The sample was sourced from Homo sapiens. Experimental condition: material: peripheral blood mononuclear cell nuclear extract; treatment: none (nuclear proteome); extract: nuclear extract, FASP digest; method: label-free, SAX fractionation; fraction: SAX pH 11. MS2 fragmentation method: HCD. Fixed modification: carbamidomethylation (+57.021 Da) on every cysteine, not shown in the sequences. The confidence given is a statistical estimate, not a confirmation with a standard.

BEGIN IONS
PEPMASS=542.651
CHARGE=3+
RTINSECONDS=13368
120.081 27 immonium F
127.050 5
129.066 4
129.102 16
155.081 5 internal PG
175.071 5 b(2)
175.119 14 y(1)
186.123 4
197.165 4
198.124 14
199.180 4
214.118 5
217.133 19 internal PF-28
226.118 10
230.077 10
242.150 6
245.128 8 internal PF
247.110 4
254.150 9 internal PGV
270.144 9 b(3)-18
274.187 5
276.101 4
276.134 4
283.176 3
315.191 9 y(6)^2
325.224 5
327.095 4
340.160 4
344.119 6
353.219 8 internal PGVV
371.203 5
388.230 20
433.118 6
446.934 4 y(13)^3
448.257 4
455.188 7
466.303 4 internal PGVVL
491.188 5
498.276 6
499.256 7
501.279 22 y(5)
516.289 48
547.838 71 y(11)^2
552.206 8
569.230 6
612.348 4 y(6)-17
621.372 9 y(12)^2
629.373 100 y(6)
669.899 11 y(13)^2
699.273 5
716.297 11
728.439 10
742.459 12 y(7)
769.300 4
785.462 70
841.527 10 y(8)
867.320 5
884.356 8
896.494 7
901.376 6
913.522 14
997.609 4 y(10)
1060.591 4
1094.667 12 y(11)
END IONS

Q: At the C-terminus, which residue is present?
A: Arginine [R].

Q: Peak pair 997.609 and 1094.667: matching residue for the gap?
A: A difference of 97.058 is observed; it matches proline (P), residue mass 97.053.

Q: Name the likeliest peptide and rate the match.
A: SSLPFPGVVLKPAASR
Assignment confidence: near certain